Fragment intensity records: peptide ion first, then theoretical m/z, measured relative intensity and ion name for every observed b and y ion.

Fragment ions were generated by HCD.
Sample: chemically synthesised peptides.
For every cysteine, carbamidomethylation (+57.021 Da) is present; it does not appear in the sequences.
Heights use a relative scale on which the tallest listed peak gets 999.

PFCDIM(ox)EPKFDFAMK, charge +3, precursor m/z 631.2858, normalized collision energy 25
[147.113 237] y1+; [245.128 331] b2+; [278.153 84] y2+; [349.190 23] y3+; [405.159 86] b3+; [492.255 215] y8++; [496.259 136] y4+; [520.186 95] b4+
[630.294 74] y10++; [633.270 46] b5+; [686.836 103] y11++; [698.799 127] b11++; [744.349 194] y12++; [758.354 47] y6+; [772.333 23] b12++; [807.852 28] b13++
[824.364 999] y13++; [873.372 22] b14++; [886.449 135] y7+; [897.899 542] y14++; [909.348 91] b7+; [983.502 104] y8+; [1112.544 30] y9+; [1259.580 23] y10+

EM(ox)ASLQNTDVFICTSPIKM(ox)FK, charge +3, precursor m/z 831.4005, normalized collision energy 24
[147.113 60] y1+; [277.085 177] b2+; [348.122 102] b3+; [694.359 119] y11++; [801.407 135] y13++; [851.931 183] y14++; [908.952 850] y15++; [967.528 56] y8+
[972.982 999] y16++; [1029.524 559] y17++; [1073.040 613] y18++; [1108.558 698] y19++; [1127.559 114] y9+; [1240.643 76] y10+

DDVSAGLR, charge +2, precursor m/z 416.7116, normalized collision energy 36
[175.119 235] y1+; [231.061 260] b2+; [288.203 20] y2+; [330.130 17] b3+; [345.224 137] y3+; [416.262 294] y4+; [417.162 3] b4+; [503.294 999] y5+
[602.362 222] y6+; [717.389 12] y7+

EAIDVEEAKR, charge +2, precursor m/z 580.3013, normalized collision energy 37
[175.119 289] y1+; [201.087 345] b2+; [303.214 50] y2+; [314.171 17] b3+; [316.672 18] y5++; [366.206 63] y6++; [374.251 190] y3+; [423.719 71] y7++
[429.198 47] b4+; [480.261 43] y8++; [503.294 291] y4+; [515.780 17] y9++; [528.266 6] b5+; [632.336 636] y5+; [657.309 3] b6+; [731.405 500] y6+
[846.432 999] y7+; [959.516 225] y8+; [985.484 4] b9+; [1030.553 28] y9+

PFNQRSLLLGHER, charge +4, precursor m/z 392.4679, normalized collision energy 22
[175.119 38] y1+; [221.114 186] y3++; [245.128 45] b2+; [249.625 132] y4++; [304.162 151] y2+; [306.167 101] y5++; [322.169 16] b5++; [359.171 12] b3+
[362.709 46] y6++; [365.685 21] b6++; [403.567 35] y10+++; [419.251 18] y7++; [421.903 53] b11+++; [422.227 223] b7++; [441.220 129] y3+; [441.581 419] y11+++
[462.767 21] y8++; [464.918 11] b12+++; [478.769 253] b8++; [490.604 999] y12+++; [498.242 468] y4+; [535.311 23] b9++; [540.817 8] y9++; [563.822 42] b10++
[604.847 53] y10++; [611.326 187] y5+; [661.868 70] y11++; [724.410 38] y6+; [843.447 34] b7+; [956.531 14] b8+

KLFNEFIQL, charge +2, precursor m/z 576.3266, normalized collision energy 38
[132.102 638] y1+; [242.186 87] b2+; [260.160 266] y2+; [316.674 37] b5++; [373.245 16] y3+; [389.255 236] b3+; [390.208 40] b6++; [503.298 152] b4+
[520.313 14] y4+; [632.340 999] b5+; [779.409 883] b6+; [892.493 234] b7+; [1020.551 26] b8+

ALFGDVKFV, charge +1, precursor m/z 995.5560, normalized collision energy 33
[185.128 509] b2+; [265.155 280] y2+; [332.197 261] b3+; [389.218 125] b4+; [393.250 999] y3+; [492.318 230] y4+; [504.245 894] b5+; [603.314 349] b6+
[664.366 76] y6+; [731.409 84] b7+; [811.435 90] y7+; [878.477 564] b8+